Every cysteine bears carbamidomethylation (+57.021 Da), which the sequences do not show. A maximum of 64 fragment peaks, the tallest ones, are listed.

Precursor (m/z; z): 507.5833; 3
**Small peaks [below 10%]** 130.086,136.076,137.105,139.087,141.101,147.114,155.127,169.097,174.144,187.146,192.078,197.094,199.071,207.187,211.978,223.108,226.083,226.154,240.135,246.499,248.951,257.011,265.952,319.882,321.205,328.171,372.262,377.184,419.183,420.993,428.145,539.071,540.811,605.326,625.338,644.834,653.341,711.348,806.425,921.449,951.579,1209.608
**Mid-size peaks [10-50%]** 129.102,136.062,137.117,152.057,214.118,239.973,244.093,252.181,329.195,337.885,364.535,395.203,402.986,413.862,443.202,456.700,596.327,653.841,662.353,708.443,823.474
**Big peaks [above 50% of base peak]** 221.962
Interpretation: VNEEKDGPIS[+79.9663]PKK, 0.99
Chemical formula: C62H106N17O25P; Calculated monoisotopic mass: 1519.7283 Da; Error: -0.2 ppm; Bond coverage: 6 of 12; Species: Homo sapiens; Observed mass: 1519.728 Da
Fragment matches:
y1-H2O	129.102
y1-NH3	130.086
y1	147.114
b2-NH3	197.094
b2	214.118
y3	372.262
y7-NH3++	395.203
y10-H3PO4++	540.811
y11-H3PO4++	605.326
y12-H3PO4++	662.353
y7-H3PO4	708.443
y12++	711.348
y7	806.425
y8-H3PO4	823.474
y8	921.449
y9-H3PO4	951.579

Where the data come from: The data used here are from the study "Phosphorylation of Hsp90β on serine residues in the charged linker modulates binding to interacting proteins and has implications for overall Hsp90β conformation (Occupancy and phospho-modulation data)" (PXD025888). Taxon: Homo sapiens. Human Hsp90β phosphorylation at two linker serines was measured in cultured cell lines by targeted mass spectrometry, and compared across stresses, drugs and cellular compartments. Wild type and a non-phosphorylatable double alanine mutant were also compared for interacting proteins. The mass spectrometer used for acquisition was Orbitrap Fusion.